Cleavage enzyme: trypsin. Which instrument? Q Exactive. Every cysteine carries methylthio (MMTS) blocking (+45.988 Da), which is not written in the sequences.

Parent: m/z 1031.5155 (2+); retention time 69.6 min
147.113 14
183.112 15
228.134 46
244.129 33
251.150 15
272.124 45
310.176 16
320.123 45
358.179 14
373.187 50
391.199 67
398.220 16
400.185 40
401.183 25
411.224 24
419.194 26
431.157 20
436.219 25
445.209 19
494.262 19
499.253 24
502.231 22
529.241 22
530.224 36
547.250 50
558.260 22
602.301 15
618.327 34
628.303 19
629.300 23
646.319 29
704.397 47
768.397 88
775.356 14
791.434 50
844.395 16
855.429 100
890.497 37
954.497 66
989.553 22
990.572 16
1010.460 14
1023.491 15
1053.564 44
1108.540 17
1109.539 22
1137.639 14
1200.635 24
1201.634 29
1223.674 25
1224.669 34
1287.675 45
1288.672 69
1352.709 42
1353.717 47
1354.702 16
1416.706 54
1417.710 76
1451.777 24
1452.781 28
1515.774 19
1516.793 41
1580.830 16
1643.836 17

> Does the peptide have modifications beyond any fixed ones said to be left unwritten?
Yes; deamidation on N2 and oxidation on M15.

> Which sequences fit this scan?
FN[+0.9840]GVQVESFVVSPLM[+15.9949]TYK
Conf.: 0.98

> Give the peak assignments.
855.429 = y7, 768.397 = y6, 1417.710 = y12 isotope, 1288.672 = y11 isotope, 391.199 = a4, 954.497 = y8, 1416.706 = y12, 547.250 = b5, 791.434 = y7-CH4SO, 1353.717 = y12-CH4SO isotope, 704.397 = y6-CH4SO, 228.134 = int VQ, 272.124 = int N[+0.9840]GV, 320.123 = b3, 1287.675 = y11, 1053.564 = y9, 1352.709 = y12-CH4SO, 400.185 = int N[+0.9840]GVQ, 890.497 = y8-CH4SO, 530.224 = b5-NH3, 1224.669 = y11-CH4SO isotope, 618.327 = a6, 1201.634 = y10 isotope, 646.319 = b6, 1452.781 = y13-CH4SO isotope, 419.194 = b4, 401.183 = b4-H2O, 1223.674 = y11-CH4SO, 1451.777 = y13-CH4SO, 411.224 = y3, 1200.635 = y10, 629.300 = b6-NH3, 529.241 = b5-H2O, 558.260 = y4, 1109.539 = b10 isotope, 445.209 = int SPLM[+15.9949], 1515.774 = y13, 628.303 = b6-H2O, 494.262 = y4-CH4SO, 1643.836 = y14, 1108.540 = b10, 310.176 = y2, 358.179 = int PLM[+15.9949], 775.356 = b7, 147.113 = y1

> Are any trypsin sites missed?
It has none.